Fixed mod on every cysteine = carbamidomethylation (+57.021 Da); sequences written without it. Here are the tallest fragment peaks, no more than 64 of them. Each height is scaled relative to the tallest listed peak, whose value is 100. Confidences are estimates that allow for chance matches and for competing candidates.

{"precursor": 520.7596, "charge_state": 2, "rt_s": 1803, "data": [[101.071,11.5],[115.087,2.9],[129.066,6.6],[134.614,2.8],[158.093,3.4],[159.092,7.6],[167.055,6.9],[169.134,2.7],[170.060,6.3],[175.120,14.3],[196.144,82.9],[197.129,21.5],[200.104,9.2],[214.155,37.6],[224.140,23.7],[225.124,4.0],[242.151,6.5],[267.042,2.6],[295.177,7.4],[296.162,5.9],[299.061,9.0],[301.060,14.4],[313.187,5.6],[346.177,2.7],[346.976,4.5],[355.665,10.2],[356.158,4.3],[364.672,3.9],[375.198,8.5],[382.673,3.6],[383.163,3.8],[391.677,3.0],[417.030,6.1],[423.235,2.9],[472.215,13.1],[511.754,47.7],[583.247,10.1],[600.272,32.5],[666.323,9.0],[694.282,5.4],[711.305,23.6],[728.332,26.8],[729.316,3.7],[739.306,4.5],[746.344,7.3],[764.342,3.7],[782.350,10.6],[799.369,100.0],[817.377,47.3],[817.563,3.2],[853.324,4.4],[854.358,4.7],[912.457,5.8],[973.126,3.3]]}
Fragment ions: a1 = 101.071, y1-17 = 158.093, y1 = 175.120, internal AQ = 200.104, a2 = 214.155, b2-18 = 224.140, b2-17 = 225.124, b2 = 242.151, b3-18 = 295.177, b3-17 = 296.162, b3 = 313.187, y6-18(2+) = 355.665, y6-17(2+) = 356.158, y6(2+) = 364.672, y3 = 375.198, y7-17(2+) = 391.677, b4-18 = 423.235, y4 = 472.215, parent-18(2+) = 511.754, y5-17 = 583.247, y5 = 600.272, b6 = 666.323, y6-17 = 711.305, y6 = 728.332, y7-17 = 782.350, y7 = 799.369, y8 = 912.457
Peptide matches:
1. QIAQQD(-18.01)AER | 0.90
Modifications: dehydration on D6; Formula: C42H69N15O16; Mass error: -0.0 ppm; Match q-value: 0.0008; Protein: Prohibitin-1 (PHB1, P40961); Species: Saccharomyces cerevisiae; Order taken from the database: A7-E8

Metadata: The sample was obtained from Saccharomyces cerevisiae. Recorded for this sample: material: mitochondria. Cleaved with trypsin. Measured on Orbitrap Exploris 480.